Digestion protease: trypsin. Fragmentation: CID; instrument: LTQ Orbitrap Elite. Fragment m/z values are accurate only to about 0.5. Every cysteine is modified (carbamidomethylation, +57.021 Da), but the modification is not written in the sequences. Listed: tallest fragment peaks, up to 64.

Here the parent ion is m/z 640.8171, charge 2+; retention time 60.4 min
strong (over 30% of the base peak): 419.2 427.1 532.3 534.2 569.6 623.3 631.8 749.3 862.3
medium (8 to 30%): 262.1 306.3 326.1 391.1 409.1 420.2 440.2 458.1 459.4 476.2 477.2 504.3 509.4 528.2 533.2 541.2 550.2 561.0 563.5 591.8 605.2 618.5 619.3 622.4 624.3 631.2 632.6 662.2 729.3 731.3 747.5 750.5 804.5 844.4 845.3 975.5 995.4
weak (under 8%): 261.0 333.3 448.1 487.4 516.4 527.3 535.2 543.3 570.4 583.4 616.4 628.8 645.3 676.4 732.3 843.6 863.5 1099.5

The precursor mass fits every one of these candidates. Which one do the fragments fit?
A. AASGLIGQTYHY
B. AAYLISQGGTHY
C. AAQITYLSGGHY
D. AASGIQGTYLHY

The answer is AAYLISQGGTHY, option B.

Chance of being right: 99%
Annotation: y3 +THY (420.2); y4 +G (477.2); y5 +G (534.2); y6 +Q (662.2); y7 +S (749.3); y8 +I (862.3); y9 +L (975.5); y10(2+) +Y (569.6); y11(2+) +A (605.2); b3 +AAY (306.3); b4 +L (419.2); b5 +I (532.3); b6 +S (619.3); b8 +QG (804.5); b11 +GTH (1099.5); b11(2+) (550.2); y6-NH3 (645.3); y7-H2O (731.3); b7-H2O (729.3); a4 (391.1); a5 (504.3); b9-NH3 or y8-H2O (844.4); precursor-H2O(2+) (631.8); b5 isotope (533.2); y5 isotope (535.2); y8 isotope (863.5)